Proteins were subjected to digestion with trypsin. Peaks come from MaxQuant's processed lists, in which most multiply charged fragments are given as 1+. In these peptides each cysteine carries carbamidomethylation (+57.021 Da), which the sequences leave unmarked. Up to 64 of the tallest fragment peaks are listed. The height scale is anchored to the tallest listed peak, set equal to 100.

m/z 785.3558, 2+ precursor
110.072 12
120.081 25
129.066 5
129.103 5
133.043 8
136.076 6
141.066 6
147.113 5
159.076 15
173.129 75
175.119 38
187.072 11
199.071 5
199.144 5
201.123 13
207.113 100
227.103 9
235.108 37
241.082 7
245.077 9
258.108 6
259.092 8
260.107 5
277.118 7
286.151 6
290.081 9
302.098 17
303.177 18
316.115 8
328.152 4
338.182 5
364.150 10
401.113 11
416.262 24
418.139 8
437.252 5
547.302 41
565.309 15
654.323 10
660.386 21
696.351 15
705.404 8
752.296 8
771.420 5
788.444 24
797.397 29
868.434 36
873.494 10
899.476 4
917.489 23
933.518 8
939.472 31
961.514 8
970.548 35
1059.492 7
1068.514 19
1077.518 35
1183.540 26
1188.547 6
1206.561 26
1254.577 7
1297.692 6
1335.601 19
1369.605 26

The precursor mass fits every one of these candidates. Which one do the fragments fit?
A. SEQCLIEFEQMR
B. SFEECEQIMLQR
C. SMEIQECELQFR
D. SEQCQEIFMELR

Answer: B
Tally of matched b and y ions: 1 for A, 12 for B, 1 for C and 1 for D.

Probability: 0.99
Interpreted peaks:
mz,ion
207.113,a2
547.302,y4
175.119,y1
235.108,b2
1077.518,y8
1206.561,y9
120.081,imm. F
788.444,y6
416.262,y3
917.489,y7
660.386,y5
1335.601,y10
303.177,y2
364.150,b3
290.081,int(EC)
133.043,imm. C(cam)
259.092,int(EE)
418.139,int(CEQ)
241.082,int(EE-H2O)
277.118,int(FE)
1188.547,y9-H2O
286.151,y2-NH3
258.108,int(EQ)
771.420,y6-NH3
899.476,y7-H2O